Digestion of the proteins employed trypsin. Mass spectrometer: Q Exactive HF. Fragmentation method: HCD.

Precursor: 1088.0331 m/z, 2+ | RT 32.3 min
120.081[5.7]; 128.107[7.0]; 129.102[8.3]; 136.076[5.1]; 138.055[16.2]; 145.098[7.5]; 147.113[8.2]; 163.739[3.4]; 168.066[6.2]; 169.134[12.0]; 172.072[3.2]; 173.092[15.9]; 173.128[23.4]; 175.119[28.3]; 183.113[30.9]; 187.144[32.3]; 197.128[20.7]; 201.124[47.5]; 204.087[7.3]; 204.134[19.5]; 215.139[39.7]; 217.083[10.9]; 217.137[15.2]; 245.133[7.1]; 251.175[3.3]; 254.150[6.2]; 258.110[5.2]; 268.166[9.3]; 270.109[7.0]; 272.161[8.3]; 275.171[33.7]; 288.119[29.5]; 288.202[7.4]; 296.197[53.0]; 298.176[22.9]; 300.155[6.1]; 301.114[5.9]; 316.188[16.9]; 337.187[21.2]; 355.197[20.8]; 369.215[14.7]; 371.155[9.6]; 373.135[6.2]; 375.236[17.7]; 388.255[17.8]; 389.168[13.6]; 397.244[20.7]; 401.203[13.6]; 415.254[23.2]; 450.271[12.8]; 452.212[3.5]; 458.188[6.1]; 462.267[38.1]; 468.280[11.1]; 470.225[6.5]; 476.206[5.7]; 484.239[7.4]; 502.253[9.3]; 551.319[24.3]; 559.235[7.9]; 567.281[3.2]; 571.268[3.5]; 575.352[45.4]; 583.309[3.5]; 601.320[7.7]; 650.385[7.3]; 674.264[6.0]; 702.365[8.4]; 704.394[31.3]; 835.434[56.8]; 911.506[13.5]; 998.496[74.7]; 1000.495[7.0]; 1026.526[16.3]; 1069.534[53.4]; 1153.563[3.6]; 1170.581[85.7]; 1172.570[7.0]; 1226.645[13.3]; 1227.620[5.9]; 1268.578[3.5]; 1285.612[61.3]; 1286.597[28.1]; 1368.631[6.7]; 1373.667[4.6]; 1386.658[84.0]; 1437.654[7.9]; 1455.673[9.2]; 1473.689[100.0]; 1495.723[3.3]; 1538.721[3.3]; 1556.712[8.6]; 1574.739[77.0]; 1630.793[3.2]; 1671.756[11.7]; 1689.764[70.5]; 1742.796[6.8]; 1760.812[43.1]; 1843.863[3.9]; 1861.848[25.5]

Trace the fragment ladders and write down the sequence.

At charge 2+, a precursor m/z of 1088.0331 gives a neutral mass of 2174.052 Da.

Starting from water plus a proton (19.018), the y series reads from the C-terminus:
y1 175.119: +156.101 = R
y2 288.202: +113.083 = L/I
y3 375.236: +87.034 = S
y4 462.267: +87.031 = S
y5 575.352: +113.085 = L/I
y6 704.394: +129.042 = E
y7 835.434: +131.040 = M
y8 998.496: +163.062 = Y
y9 1069.534: +71.038 = A
y10 1170.581: +101.047 = T
y11 1285.612: +115.031 = D
y12 1386.658: +101.046 = T
y13 1473.689: +87.031 = S
y14 1574.739: +101.050 = T
y15 1689.764: +115.025 = D
y16 1760.812: +71.048 = A
y17 1861.848: +101.036 = T
What is left from the last y ion to MH+: 313.21 = residues left unassigned

b series, read from the N-terminus, starting from a proton (1.007):
b2 201.124: +200.117 = possibly L/I + S, or T + V (order not shown)
b4 415.254: +214.130 = possibly L/I + T (order not shown)
b? 601.320: +186.066 = possibly W, or A + D, or E + G (order not shown)
b? 702.365: +101.045 = T

b 201.124 plus y 1861.848 differs from the neutral mass plus two protons by 113.09 = L/I

Reading, N- to C-terminus: {200.117}LTADTSTDTAYMELSSLR (unresolved stretches are given as masses). Any L could be I.

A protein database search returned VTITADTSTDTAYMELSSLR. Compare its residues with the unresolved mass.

200.117 = VT (calculated 200.116)
Calculated mass 2174.041 Da; observed 2174.052 Da.

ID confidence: 0.99
Fragment matches: y13 at 1473.689; y10 at 1170.581; y12 at 1386.658; y14 at 1574.739; y8 at 998.496; y15 at 1689.764; y11 at 1285.612; y7 at 835.434; y9 at 1069.534; b3-H2O at 296.197; b2 at 201.124; y5 at 575.352; y16 at 1760.812; internal-TI at 215.139; y4 at 462.267; internal-TI-CO at 187.144; y6 at 704.394; b2-H2O at 183.113; internal-TAD at 288.119; y1 at 175.119; y17 at 1861.848; a2 at 173.128; b4 at 415.254; internal-TIT-H2O at 298.176; internal-TI-H2O at 197.128; b4-H2O at 397.244; y3 at 375.236; internal-TIT at 316.188; internal-TA at 173.092; internal-ITAD at 401.203; internal-TADT at 389.168; y15-H2O at 1671.756; b5-H2O at 468.280; internal-DT at 217.083; y13-H2O at 1455.673; b7 at 702.365; b6 at 601.320; internal-TA-CO at 145.098; y2 at 288.202; internal-TAD-H2O at 270.109; y16-H2O at 1742.796; Y immonium at 136.076; y10-NH3 at 1153.563; y11-NH3 at 1268.578; b6-H2O at 583.309
Apparently also in the isolation window: IMNGEADAM[Oxidation]SLDGGFVYIAGK [z=2] - y1 at 147.113; y2 at 204.134; b2 at 245.133; y3 at 275.171; y4 at 388.255; y5 at 551.319; y6 at 650.385; y10 at 1026.526; y12 at 1226.645